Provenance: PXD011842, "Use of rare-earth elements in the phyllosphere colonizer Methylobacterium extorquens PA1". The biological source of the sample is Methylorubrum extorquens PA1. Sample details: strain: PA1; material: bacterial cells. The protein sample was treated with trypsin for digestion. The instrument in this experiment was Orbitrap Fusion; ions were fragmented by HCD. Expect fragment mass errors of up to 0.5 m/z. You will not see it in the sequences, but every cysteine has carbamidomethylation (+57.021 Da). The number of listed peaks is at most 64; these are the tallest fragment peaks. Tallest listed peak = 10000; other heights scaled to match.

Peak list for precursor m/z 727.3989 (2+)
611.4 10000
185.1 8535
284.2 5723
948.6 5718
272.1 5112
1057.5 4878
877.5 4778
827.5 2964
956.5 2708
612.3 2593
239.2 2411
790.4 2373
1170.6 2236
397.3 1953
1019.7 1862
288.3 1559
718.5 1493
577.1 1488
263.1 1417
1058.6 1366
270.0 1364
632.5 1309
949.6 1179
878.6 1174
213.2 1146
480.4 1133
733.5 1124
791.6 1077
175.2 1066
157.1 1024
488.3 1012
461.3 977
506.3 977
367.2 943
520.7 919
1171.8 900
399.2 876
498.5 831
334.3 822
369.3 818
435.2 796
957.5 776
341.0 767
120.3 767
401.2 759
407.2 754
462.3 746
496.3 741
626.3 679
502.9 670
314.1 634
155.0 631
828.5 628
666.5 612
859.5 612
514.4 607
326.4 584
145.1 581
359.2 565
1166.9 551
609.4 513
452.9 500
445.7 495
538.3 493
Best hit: IAVLTETDPIEPR
Match probability: 99%
Formula: C64H108N16O22; Calculated monoisotopic mass: 1452.7824 Da; Backbone bonds with an ion: 10 of 12; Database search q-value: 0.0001
Annotated peaks: 157.1 a_2 or y_1-H2O, 175.2 y_1, 185.1 b_2, 272.1 y_2, 284.2 b_3, 369.3 a_4, 397.3 b_4, 401.2 y_3, 480.4 b_5-H2O, 496.3 y_4-H2O, 498.5 b_5, 514.4 y_4, 609.4 b_6-H2O, 611.4 y_5, 612.3 y_5 M+1, 718.5 parent-H2O++, 827.5 y_7, 828.5 y_7 M+1, 956.5 y_8, 957.5 y_8 M+1, 1057.5 y_9, 1058.6 y_9 M+1, 1170.6 y_10, 1171.8 y_10 M+1